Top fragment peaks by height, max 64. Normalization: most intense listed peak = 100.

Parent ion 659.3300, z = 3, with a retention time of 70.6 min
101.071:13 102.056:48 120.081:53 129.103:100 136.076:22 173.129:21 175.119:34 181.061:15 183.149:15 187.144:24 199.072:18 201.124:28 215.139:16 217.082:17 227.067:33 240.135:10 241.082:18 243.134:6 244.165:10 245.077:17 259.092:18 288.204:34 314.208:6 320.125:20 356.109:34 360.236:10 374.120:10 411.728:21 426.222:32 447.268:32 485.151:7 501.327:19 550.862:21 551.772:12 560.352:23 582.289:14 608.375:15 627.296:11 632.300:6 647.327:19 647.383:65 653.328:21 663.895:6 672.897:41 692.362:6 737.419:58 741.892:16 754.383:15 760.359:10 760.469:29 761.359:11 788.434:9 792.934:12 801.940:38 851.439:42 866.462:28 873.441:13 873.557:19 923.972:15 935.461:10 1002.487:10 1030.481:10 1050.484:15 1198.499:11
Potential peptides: {"EDEEEEDVKLLSISGKR": "firm"}
PTMs: none | Formula: C82H138N22O34 | Error: -3.2 ppm | Matched intensity: 53% | Bonds covered: 15 of 16 | Protein: Nucleophosmin (NPM1, P06748) | Location: 126-142 | Protein's organism: Homo sapiens | Observed mass: 1974.968 Da
Marked peaks:
ion	m/z
a1	102.056
LS-CO internal	173.129
y1	175.119
LS internal	201.124
a2	217.082
b2-H2O	227.067
EE-H2O internal	241.082
b2	245.077
EE internal	259.092
LLS internal	314.208
b3-H2O	356.109
y3	360.236
b3	374.120
y4	447.268
b4-H2O	485.151
y9(2+)	501.327
y10(2+)	550.862
y5	560.352
y11(2+)	608.375
y6	647.383
precursor-H2O(3+)	653.328
y12-H2O(2+)	663.895
y12(2+)	672.897
y13(2+)	737.419
y7	760.469
y14-H2O(2+)	792.934
y14(2+)	801.940
y15(2+)	866.462
y8	873.557
y16(2+)	923.972

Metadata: The specimen is from Homo sapiens. Experimental condition: strain: K562; material: nuclear fraction; extract: total protein; method: nanoLC-MS/MS Q Exactive Plus, data-dependent. Fragmentation method: HCD.